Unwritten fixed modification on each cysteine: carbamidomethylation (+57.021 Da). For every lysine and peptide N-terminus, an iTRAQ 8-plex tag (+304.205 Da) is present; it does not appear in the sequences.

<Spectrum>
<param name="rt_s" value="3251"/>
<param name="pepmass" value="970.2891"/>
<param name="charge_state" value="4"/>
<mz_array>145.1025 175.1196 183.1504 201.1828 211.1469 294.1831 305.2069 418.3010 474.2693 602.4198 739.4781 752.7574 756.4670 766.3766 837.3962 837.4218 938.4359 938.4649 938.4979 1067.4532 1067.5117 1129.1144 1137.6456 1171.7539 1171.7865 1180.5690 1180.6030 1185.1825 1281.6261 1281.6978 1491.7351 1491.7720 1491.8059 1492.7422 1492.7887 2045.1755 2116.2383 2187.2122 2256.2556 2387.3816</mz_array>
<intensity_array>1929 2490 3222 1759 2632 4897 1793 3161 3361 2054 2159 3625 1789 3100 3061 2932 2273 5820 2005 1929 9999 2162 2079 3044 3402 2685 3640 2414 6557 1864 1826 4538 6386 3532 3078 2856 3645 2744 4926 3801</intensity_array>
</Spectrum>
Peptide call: LLAHKPQN(deam)LSFGEAASLPLTIETAYEGLER
Probability correct: 80%
Other possibilities: LLAHKPQ(deam)NLSFGEAASLPLTIETAYEGLER (15%)
These differ only in where the modification sits.
Fragment annotation (best match): y1 (175.1196) | LP-CO internal (183.1504) | LP internal (211.1469) | b1 (418.3010) | y4 (474.2693) | b3 (602.4198) | b4 (739.4781) | b8^2 (756.4670) | y6 (766.3766) | y7 (837.4218) | y8 (938.4649) | y9 (1067.5117) | b16-NH3^2 (1129.1144) | b16^2 (1137.6456) | b5 (1171.7865) | y10 (1180.5690) | b17-H2O^2 (1185.1825) | y11 (1281.6261) | y13 (1491.7720) | b13 (2045.1755) | b14 (2116.2383) | b15 (2187.2122) | b16-H2O (2256.2556) | b17 (2387.3816)

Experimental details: Species: Arachis hypogaea. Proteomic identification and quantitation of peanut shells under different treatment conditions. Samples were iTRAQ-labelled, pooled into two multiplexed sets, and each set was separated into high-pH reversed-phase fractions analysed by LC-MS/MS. Sample conditions: run type: fraction series; material: shell; extract: high-pH reversed-phase peptide fraction; itraq channels: mixed treatment conditions. Proteolytic enzyme: trypsin. Acquired on TripleTOF 5600.